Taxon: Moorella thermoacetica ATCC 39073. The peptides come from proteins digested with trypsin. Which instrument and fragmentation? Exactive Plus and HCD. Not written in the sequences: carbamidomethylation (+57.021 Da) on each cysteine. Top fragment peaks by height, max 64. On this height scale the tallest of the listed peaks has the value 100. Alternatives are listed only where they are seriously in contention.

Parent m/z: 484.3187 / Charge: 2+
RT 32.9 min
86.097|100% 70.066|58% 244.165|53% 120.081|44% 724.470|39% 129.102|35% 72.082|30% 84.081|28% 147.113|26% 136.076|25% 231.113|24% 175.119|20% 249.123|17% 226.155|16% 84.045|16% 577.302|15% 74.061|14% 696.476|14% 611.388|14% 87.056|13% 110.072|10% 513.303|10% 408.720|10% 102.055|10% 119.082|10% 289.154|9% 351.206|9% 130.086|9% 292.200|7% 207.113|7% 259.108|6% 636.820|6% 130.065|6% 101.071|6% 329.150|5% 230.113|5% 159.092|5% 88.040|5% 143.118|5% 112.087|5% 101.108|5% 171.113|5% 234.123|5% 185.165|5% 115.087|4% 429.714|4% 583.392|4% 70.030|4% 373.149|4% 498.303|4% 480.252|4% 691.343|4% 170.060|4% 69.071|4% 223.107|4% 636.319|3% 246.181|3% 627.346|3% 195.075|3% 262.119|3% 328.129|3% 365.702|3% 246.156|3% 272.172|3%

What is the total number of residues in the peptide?
Its length is 8 residues.

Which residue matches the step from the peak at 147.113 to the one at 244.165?
For a gap of 97.052, the match is proline (P), with residue mass 97.053.

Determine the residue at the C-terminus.
Lysine (K)

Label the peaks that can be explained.
147.11 -> y_1 +K | 244.17 -> y_2 +P | 498.30 -> b_4 | 611.39 -> b_5 +I | 724.47 -> b_6 +L | 129.10 -> y_1-H2O | 130.09 -> y_1-NH3 | 226.16 -> y_2-H2O | 185.17 -> a_2 | 583.39 -> a_5 | 696.48 -> a_6 | 70.07 -> imm(P) | 72.08 -> imm(V) | 84.05 -> imm(E-H2O) | 84.08 -> imm(K-NH3) | 86.10 -> imm(L/I) | 101.11 -> imm(K) | 102.06 -> imm(E) | 112.09 -> imm(R-NH3)

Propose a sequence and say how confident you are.
VLREILPK, 99%

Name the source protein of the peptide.
Succinyl-CoA synthetase (ADP-forming) beta subunit (Moth_0397, Q2RLF8), residues 344 to 351 (shared; other genes: 1).

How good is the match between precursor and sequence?
The calculated m/z comes out at 484.3186, for an error of +0.3 ppm.

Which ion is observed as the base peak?
The identity of the m/z 86.097 peak is imm(L/I): the immonium ion of leucine or isoleucine.